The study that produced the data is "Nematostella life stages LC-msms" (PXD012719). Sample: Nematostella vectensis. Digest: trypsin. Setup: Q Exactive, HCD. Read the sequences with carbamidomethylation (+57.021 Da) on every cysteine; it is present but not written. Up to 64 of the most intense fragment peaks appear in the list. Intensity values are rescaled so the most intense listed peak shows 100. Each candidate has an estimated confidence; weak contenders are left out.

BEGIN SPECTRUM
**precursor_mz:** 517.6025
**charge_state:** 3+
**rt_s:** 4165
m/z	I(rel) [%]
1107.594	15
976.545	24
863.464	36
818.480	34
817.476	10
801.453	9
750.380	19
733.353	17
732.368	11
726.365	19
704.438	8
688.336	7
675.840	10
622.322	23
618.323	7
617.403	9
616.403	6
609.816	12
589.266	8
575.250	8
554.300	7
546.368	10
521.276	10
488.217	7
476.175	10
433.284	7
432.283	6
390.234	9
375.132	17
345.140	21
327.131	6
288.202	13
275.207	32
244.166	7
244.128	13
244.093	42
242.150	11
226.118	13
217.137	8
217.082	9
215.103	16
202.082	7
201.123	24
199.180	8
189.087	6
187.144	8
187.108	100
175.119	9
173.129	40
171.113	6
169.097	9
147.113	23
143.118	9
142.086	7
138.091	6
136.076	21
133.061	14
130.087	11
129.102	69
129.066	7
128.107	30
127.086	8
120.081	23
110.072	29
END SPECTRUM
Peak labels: {"y1": 147.113, "y2": 275.207, "y3": 390.234, "y4": 521.276, "y5": 622.322, "y6": 750.380, "y7": 863.464, "y8": 976.545, "y9": 1107.594, "y9(2+)": 554.300, "y10(2+)": 618.323, "y11(2+)": 675.840, "y12(2+)": 726.365, "b2": 201.123, "b5": 575.250, "b6": 688.336, "y1-18": 129.102, "y1-17": 130.087, "y3-17(2+)": 187.108, "y6-18": 732.368, "y6-17": 733.353, "y10-17(2+)": 609.816, "a2": 173.129, "TD-28 internal": 189.087, "TD internal": 217.082, "LQ internal": 242.150, "DQ internal": 244.093, "DK internal": 244.128, "TDQ-18 internal": 327.131, "TDQ internal": 345.140, "DQM internal": 375.132, "DQML internal": 488.217}
Hits:
- VTDQMLLQTMDKK (0.99)
Formula: C65H115N17O22S2 | Calculated monoisotopic mass: 1549.7844 Da | Precursor error: +0.8 ppm | Cleavages seen: 12 of 12 | Observed mass: 1549.786 Da | Residues whose order the peaks leave open: none